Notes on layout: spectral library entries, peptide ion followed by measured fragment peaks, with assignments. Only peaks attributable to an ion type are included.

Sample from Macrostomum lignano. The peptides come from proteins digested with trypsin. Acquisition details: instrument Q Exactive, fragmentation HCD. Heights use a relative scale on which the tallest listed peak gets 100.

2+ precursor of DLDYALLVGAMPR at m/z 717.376
104.0531 ... 11 "imm(M)"
136.0759 ... 95 "imm(Y)"
175.1192 ... 23 "y1"
201.1238 ... 100 "a2"
228.1344 ... 26 "int VGA"
229.1186 ... 53 "b2"
255.1453 ... 44 "y2-NH3"
272.1725 ... 44 "y2"
341.2185 ... 26 "int LVGA"
344.1452 ... 66 "b3"
350.1355 ... 29 "int DYA"
403.2122 ... 16 "y3"
463.2180 ... 15 "int LDYA"
474.2499 ... 13 "y4"
531.2715 ... 98 "y5"
578.2463 ... 28 "b5"
630.3398 ... 65 "y6"
691.3301 ... 10 "b6"
743.4240 ... 61 "y7"
856.5073 ... 62 "y8"
927.5461 ... 37 "y9"
1090.6108 ... 20 "y10"
1205.6359 ... 17 "y11"
Confidence in the match: secure, 99%

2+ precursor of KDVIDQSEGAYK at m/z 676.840
101.1079 ... 12 "a1"
129.1024 ... 100 "y1-H2O"
130.0864 ... 22 "y1-NH3"
136.0758 ... 35 "imm(Y)"
147.1128 ... 34 "y1"
187.1077 ... 4 "int DV-CO"
215.1029 ... 6 "int DV"
226.1187 ... 27 "b2-H2O"
227.1027 ... 16 "b2-NH3"
244.0931 ... 3 "int DQ"
244.1292 ... 34 "b2"
292.1655 ... 5 "y2-H2O"
310.1760 ... 31 "y2"
315.2025 ... 7 "a3"
325.1870 ... 12 "b3-H2O"
326.1710 ... 9 "b3-NH3"
328.1865 ... 4 "int DVI"
343.1976 ... 29 "b3"
345.1401 ... 4 "int QSE"
381.2133 ... 7 "y3"
428.2865 ... 12 "a4"
438.2350 ... 30 "y4"
438.2697 ... 3 "b4-H2O"
456.2815 ... 12 "b4"
458.2250 ... 4 "b8++"
567.2776 ... 10 "y5"
571.3102 ... 11 "b5"
654.3098 ... 19 "y6"
667.8331 ... 4 "parent-H2O++"
668.3278 ... 11 "parent-NH3++"
764.3572 ... 4 "y7-H2O"
765.3423 ... 11 "y7-NH3"
782.3680 ... 18 "y7"
897.3953 ... 48 "y8"
972.4625 ... 6 "b9"
1010.4794 ... 33 "y9"
1043.5005 ... 12 "b10"
1109.5477 ... 21 "y10"
1206.5636 ... 5 "b11"
1224.5750 ... 28 "y11"
Confidence in the match: secure, 99%

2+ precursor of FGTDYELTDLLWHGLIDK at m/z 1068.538
102.0552 ... 7 "imm(E)"
110.0719 ... 37 "imm(H)"
120.0811 ... 100 "imm(F)"
129.1025 ... 72 "y1-H2O"
130.0863 ... 10 "y1-NH3"
136.0760 ... 71 "imm(Y)"
147.1128 ... 24 "y1"
159.0917 ... 26 "imm(W)"
177.1021 ... 12 "a2"
187.1442 ... 16 "int LT-CO"
197.1286 ... 10 "int LT-H2O"
199.0714 ... 10 "int TD-H2O"
201.1233 ... 17 "int DL-CO"
205.0977 ... 22 "b2"
215.1388 ... 15 "int LT"
217.0822 ... 9 "int TD"
229.1182 ... 11 "int DL"
243.1340 ... 10 "int EL"
251.1024 ... 14 "int DY-CO"
256.0927 ... 10 "int GTD-H2O"
262.1396 ... 22 "y2"
274.1035 ... 8 "int GTD"
279.0967 ... 9 "int DY"
288.1345 ... 8 "b3-H2O"
293.1120 ... 14 "int YE"
306.1429 ... 7 "b3"
308.1716 ... 7 "int HGL"
330.1652 ... 9 "int LTD"
375.2238 ... 9 "y3"
408.1404 ... 9 "int DYE"
421.1706 ... 16 "b4"
545.3296 ... 25 "y5"
682.3887 ... 23 "y6"
868.4661 ... 13 "y7"
981.5546 ... 7 "y8"
Confidence in the match: secure, 99%